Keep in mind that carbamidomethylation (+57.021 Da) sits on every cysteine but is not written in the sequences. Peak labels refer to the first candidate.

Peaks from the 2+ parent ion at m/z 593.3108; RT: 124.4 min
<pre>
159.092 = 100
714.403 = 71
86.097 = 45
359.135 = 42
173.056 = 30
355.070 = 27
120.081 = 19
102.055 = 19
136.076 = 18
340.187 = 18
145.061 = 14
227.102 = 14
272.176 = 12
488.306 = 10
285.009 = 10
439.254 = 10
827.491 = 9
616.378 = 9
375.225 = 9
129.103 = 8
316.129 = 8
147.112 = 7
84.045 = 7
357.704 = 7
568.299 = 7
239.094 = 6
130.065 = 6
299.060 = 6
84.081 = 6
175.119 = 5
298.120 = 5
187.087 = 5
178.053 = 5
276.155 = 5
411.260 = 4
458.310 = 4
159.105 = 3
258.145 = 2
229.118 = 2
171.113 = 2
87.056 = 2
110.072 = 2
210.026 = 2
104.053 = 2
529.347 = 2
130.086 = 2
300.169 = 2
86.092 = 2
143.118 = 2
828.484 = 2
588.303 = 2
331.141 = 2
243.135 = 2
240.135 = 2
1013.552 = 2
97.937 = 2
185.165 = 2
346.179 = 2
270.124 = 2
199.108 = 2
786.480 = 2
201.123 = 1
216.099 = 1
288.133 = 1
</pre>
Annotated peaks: y1 +K (147.112) | y2 +E (276.155) | y3 +V (375.225) | y4 +I (488.306) | y6 +PE (714.403) | y6^2+ (357.704) | y7 +I (827.491) | y8 +W (1013.552) | b1 +(+43.01)-E (173.056) | b2 +W (359.135) | y1-18 (129.103) | y1-17 (130.086) | y2-18 (258.145) | y5-18^2+ (300.169) | a1 (145.061) | a2 (331.141) | internal-PE-28 (199.108) | internal-VE-28 (201.123) | internal-PE (227.102) | internal-VE (229.118) | internal-EI (243.135) | internal-IPE (340.187) | internal-PEIV (439.254) | internal-PEIVE (568.299) | imm E-18 (84.045) | imm K-17 (84.081) | imm L/I (86.097) | imm E (102.055) | imm W (159.092)
Ranking:
* (+43.01)-EWIPEIVEK, 0.90
PTMs: carbamylation on the N-terminus; Elemental formula: C55H84N12O17; Calculated mass: 1184.6077 Da; Bonds covered: 7 of 8; Source protein: methylmalonate-semialdehyde dehydrogenase (CoA acylating) (NEMVEDRAFT_v1g177644, A7RGP1); Precursor neutral mass: 1184.607 Da; Residues whose order the peaks leave open: P4-E5

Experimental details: The sample analysed here came from Nematostella vectensis. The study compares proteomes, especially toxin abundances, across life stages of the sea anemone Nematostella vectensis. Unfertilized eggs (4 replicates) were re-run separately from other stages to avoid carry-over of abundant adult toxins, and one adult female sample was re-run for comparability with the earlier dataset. The protein sample was treated with trypsin for digestion. Fragmentation by HCD; spectra measured on Q Exactive.